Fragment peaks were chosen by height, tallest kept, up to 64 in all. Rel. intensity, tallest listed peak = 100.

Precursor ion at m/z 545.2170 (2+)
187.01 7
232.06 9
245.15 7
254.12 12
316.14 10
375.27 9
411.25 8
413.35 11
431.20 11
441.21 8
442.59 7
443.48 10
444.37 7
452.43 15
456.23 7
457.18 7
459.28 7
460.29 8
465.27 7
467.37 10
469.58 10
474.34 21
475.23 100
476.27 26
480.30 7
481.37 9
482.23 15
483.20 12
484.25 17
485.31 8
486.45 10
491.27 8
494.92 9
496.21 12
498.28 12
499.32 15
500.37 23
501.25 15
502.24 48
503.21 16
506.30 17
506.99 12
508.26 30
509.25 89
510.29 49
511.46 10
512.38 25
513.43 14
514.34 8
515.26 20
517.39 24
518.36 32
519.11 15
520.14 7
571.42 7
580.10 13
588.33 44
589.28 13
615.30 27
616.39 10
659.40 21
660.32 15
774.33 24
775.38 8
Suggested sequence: DAEDAIY(ph)GR 99%
Modifications: phosphorylation on Y7
Theoretical neutral mass: 1088.4176 Da
Precursor mass error: +1.7 ppm
Intensity explained: 37%
Protein match: Serine/arginine-rich splicing factor 9 (SRSF9, Q13242)
Position in protein: 64-72
Organism: Homo sapiens
Neutral mass: 1088.419 Da
Stretches of unproven order: D1-A2, G8-R9
Matched peaks:
187.01 → b2
232.06 → y2
316.14 → b3
431.20 → b4
452.43 → y7++
475.23 → y3
476.27 → y3 13C
484.25 → b5-H2O
502.24 → b5
503.21 → b5 13C
571.42 → y4-NH3
588.33 → y4
589.28 → y4 13C
615.30 → b6
616.39 → b6 13C
659.40 → y5
774.33 → y6
775.38 → y6 13C

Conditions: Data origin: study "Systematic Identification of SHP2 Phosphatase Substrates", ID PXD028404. The sample was prepared from Homo sapiens. Sample details: strain: HEK293 SHP2 knockout; material: cells; genotype: wild-type SHP2; treatment: EGF; extract: global, PT66 phosphotyrosine antibody and PolyMAC enrichment. Cleaved with trypsin. Acquisition: CID on LTQ Orbitrap Velos. Fragment masses are of low resolution, good to about 0.5 m/z.